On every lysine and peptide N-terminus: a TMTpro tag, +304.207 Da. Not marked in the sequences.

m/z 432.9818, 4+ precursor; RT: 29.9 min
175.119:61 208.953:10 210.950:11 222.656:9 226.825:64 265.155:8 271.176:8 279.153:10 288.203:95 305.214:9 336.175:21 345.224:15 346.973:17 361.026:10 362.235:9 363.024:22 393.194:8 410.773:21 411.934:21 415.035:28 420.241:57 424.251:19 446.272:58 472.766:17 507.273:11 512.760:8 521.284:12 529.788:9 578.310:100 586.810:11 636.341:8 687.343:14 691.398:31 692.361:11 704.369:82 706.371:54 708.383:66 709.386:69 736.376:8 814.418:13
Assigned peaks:
* 175.119 = y(1)
* 222.656 = y(3)^2
* 279.153 = b(2)^2
* 305.214 = cleaved tag
* 336.175 = b(3)^2
* 393.194 = b(4)^2
* 420.241 = b(1)
* 472.766 = y(8)^2
* 512.760 = b(7)-18^2
* 529.788 = y(9)^2
* 586.810 = y(10)^2
* 814.418 = y(7)-17
Plausible peptides:
* DHNNLGSNELRR, probability 99%
Mods: only the fixed ones; Molecular formula: C64[13C]7H118N24[15N]2O24; Explained intensity: 21%; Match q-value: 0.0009; Organism: Bdellovibrio bacteriovorus; Precursor neutral mass: 1727.898 Da; Order not fixed by the main ion series: L5-E9, L10-R11

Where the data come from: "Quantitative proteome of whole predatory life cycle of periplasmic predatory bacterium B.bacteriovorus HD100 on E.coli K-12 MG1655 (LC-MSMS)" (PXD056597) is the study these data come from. Taxon: Bdellovibrio bacteriovorus HD100. Conditions of this sample: strain: HD100 and K-12 MG1655; material: cell pellet; genotype: wild type; medium: Ca/HEPES buffer. Digest: trypsin. MS instrument: Orbitrap Fusion Lumos.